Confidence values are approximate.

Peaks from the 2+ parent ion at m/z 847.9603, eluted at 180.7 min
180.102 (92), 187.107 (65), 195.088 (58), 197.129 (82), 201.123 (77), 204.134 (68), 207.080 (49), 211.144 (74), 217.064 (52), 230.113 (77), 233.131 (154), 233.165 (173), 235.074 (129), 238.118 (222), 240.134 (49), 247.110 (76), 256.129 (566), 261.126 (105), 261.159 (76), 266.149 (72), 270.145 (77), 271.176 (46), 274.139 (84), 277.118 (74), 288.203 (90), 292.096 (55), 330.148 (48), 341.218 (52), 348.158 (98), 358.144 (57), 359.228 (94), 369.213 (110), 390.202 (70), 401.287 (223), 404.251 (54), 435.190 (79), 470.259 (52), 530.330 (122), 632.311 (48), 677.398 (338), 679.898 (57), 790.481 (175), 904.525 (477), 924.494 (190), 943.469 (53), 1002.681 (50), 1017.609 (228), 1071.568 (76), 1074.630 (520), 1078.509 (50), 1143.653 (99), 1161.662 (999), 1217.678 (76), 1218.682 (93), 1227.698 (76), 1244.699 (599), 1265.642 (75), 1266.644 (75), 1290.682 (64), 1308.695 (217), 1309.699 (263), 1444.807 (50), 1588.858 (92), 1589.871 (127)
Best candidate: VSSIM(+15.99)SGLNIFELLR
ID confidence: 0.99
Chemical formula: C75H127N19O23S
Precursor error: -0.7 ppm
Bond coverage: 12 of 14
Source protein: Protoporphyrinogen oxidase, putative (CT1898, Q8KB91)
Measured neutral mass: 1693.906 Da
Order not shown by the fragments: V1-S2, L14-R15
Assigned peaks:
mz,ion
288.203,y2+ +LR
401.287,y3+ +L
530.330,y4+ +E
677.398,y5+ +F
790.481,y6+ +I
904.525,y7+ +N
1017.609,y8+ +L
1074.630,y9+ +G
1161.662,y10+ +S
1308.695,y11+ +M(+15.99)
187.107,b2+ +VS
274.139,b3+ +S
271.176,y2-NH3+
1143.653,y10-H2O+
1244.699,y11-CH4SO+
1290.682,y11-H2O+
1444.807,y13-CH4SO+
256.129,b3-H2O+
369.213,b4-H2O+
470.259,b5-CH4SO+
201.123,internal SI
207.080,internal M(+15.99)S-CO
217.064,internal M(+15.99)S-H2O
233.165,internal IF-CO
235.074,internal M(+15.99)S
261.159,internal IF
277.118,internal FE
292.096,internal M(+15.99)SG
341.218,internal LNI
390.202,internal IFE
435.190,internal SSIM(+15.99)
1309.699,y11+ iso1
Likely co-fragmented peptide: M(+15.99)LSNYTQVPLIGHFPFIASFSR, charge 3, m/z 847.77; its peaks: b2+ 261.126, b3+ 348.158, y8+ 924.494, y9+ 1071.568, y11+ 1265.642, y14+ 1588.858

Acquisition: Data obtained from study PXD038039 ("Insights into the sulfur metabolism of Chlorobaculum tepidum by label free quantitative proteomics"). The sample is from Chlorobaculum tepidum TLS. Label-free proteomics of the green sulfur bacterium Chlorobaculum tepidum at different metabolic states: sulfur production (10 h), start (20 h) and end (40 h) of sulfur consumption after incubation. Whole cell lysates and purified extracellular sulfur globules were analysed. The sample: material: whole cell lysate; time: 40 hours post incubation. Protease: trypsin. Acquired with HCD fragmentation.